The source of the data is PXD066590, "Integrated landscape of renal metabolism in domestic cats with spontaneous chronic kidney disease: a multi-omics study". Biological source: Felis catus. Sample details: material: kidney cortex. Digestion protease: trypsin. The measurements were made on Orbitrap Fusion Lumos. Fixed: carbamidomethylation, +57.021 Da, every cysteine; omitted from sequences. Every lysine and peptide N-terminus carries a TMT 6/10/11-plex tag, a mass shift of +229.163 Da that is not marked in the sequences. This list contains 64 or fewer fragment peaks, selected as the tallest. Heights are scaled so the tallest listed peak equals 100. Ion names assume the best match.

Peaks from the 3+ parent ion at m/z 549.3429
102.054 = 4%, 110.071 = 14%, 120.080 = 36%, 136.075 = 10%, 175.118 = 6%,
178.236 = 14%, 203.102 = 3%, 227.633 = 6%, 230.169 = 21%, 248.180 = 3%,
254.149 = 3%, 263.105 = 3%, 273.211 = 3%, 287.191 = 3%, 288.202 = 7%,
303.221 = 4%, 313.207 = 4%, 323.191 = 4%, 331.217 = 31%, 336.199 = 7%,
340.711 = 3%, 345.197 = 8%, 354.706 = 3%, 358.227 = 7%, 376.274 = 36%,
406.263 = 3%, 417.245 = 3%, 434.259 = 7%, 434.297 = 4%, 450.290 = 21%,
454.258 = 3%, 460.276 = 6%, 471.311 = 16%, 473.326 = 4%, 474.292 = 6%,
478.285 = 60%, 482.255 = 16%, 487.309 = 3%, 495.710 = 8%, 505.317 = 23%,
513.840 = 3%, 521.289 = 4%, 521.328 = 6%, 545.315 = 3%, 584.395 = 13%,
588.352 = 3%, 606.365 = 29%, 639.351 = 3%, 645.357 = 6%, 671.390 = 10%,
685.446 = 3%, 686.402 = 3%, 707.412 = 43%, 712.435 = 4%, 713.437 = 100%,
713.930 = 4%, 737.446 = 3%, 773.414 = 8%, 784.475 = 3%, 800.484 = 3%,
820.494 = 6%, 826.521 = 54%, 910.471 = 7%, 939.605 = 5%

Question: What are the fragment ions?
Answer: 102.054 imm E, 203.102 int(TT), 230.169 whole tag, 358.227 b1, 376.274 y1, 471.311 b2, 487.309 y2-H2O, 505.317 y2, 584.395 b3, 588.352 y8(2+), 606.365 y3, 685.446 a4, 707.412 y4, 713.437 b4, 820.494 y5, 826.521 b5, 939.605 b6

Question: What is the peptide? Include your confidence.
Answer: QLLEIITTEK
Confidence in the match: 99%